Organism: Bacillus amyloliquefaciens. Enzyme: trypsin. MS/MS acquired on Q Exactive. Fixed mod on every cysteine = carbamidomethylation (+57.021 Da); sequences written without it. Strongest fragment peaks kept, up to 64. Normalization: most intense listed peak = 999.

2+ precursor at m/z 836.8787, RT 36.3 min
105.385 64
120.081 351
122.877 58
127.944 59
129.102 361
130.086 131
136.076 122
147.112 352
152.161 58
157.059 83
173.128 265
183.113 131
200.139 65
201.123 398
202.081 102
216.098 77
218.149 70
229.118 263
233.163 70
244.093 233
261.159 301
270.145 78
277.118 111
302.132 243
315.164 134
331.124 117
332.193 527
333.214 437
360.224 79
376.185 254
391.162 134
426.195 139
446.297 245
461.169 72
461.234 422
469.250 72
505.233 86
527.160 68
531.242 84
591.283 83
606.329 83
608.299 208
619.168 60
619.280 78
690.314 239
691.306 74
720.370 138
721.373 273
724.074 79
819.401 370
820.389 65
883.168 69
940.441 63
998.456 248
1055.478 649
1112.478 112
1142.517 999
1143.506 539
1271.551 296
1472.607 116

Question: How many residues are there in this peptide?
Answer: Length: 15 residues.

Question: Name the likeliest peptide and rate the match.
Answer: ISSNESGYDNCISVK
Estimated confidence: confident, 99%

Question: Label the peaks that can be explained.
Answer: 129.102 = y1-H2O, 130.086 = y1-NH3, 136.076 = Imm-Y, 147.112 = y1, 173.128 = a2, 183.113 = b2-H2O, 201.123 = b2, 202.081 = internal SN, 216.098 = internal NE-CO, 244.093 = internal NE, 270.145 = b3-H2O, 331.124 = internal SNE, 333.214 = y3, 446.297 = y4, 531.242 = b5, 606.329 = y5, 720.370 = y6, 998.456 = y8, 1055.478 = y9, 1142.517 = y10, 1271.551 = y11, 1472.607 = y13

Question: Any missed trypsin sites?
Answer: None were missed.

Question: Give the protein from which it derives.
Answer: D-3-phosphoglycerate dehydrogenase (BKP66_13955, A0AAP7N634), residues 400 to 414 (shared; other genes: 1).

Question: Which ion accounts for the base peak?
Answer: m/z 1142.517, ion y10, the last 10 residues (SGYDNCISVK), charge 1+.

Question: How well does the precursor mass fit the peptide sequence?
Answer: Taking 836.8778 as the calculated m/z, the error equals +1.1 ppm.